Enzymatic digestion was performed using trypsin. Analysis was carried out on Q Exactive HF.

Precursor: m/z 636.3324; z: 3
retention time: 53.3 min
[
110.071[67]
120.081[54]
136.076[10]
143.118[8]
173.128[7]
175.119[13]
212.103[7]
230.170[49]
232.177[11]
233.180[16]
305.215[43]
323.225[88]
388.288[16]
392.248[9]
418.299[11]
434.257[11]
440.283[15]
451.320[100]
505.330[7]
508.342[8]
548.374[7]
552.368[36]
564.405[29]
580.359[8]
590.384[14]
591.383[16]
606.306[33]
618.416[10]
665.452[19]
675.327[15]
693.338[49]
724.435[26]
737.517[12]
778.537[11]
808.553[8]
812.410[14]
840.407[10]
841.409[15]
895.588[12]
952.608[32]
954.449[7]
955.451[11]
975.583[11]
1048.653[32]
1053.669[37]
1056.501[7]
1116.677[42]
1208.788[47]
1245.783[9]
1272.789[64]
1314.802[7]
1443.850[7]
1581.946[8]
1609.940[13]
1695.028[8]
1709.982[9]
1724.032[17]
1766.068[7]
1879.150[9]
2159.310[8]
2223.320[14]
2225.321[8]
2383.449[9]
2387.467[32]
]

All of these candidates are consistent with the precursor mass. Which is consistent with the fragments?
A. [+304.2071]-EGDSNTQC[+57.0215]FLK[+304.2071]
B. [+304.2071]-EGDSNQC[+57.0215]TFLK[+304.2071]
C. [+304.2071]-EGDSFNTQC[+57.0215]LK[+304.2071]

Candidate C: [+304.2071]-EGDSFNTQC[+57.0215]LK[+304.2071]. Matched b and y ions per candidate: 5 for A, 5 for B and 8 for C.

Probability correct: 99%
Matched peaks: 120.081 = immonium F, 305.215 = whole tag, 434.257 = b1+, 451.320 = y1+, 564.405 = y2+, 606.306 = b3+, 675.327 = b4-H2O+, 693.338 = b4+, 724.435 = y3+, 812.410 = a5+, 840.407 = b5+, 954.449 = b6+